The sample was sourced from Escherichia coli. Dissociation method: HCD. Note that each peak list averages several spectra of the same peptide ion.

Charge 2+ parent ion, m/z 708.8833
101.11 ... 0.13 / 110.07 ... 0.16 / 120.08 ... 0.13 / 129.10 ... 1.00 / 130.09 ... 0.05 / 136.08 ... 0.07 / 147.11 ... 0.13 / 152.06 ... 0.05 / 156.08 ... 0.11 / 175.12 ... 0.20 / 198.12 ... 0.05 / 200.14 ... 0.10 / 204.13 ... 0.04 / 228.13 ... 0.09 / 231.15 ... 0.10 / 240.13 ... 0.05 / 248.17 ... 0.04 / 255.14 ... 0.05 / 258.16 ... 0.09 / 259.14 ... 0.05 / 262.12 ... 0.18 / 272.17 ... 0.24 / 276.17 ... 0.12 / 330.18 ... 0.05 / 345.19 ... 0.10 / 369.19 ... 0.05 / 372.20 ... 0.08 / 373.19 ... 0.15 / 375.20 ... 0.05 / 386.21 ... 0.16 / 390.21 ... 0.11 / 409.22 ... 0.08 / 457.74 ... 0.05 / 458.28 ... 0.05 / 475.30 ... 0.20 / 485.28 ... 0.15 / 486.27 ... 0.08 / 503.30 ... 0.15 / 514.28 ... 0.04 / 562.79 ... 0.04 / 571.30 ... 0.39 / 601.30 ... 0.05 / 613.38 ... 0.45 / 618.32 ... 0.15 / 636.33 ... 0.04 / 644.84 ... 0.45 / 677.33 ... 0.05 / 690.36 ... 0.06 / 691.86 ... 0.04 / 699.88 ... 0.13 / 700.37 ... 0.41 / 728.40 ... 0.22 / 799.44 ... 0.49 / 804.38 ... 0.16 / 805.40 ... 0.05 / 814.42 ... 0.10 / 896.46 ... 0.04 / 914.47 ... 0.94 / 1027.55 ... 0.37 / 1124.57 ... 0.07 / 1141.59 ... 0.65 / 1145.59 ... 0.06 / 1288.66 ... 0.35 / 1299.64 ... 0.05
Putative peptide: KFNIDADKVNPR (confidence 0.99)
Formula: C62H101N19O19
Calculated mass: 1415.7521 Da
Bonds covered: 11 of 11
From protein: Pyruvate dehydrogenase E1 component (aceE, P0AFG8)
Residues: 874-885
Taxon: Escherichia coli
Residues the ladder does not order: none
Identified fragments: 101.11 a1 | 120.08 immonium F | 175.12 y1 | 200.14 int NI-28 | 228.13 int NI | 248.17 a2 | 255.14 y2-17 | 259.14 b2-17 | 262.12 int FN | 272.17 y2 | 276.17 b2 | 369.19 y3-17 | 372.20 b3-18 | 373.19 b3-17 | 375.20 int FNI | 386.21 y3 | 390.21 b3 | 457.74 y8(2+) | 475.30 a4 | 485.28 y4 | 486.27 b4-17 | 503.30 b4 | 514.28 y9(2+) | 562.79 y10-17(2+) | 571.30 y10(2+) | 601.30 b5-17 | 613.38 y5 | 618.32 b5 | 644.84 y11(2+) | 699.88 precursor-18(2+) | 700.37 precursor-17(2+) | 728.40 y6 | 799.44 y7 | 804.38 b7 | 805.40 b7 13C | 896.46 y8-18 | 914.47 y8 | 1027.55 y9 | 1124.57 y10-17 | 1141.59 y10 | 1145.59 b10 | 1288.66 y11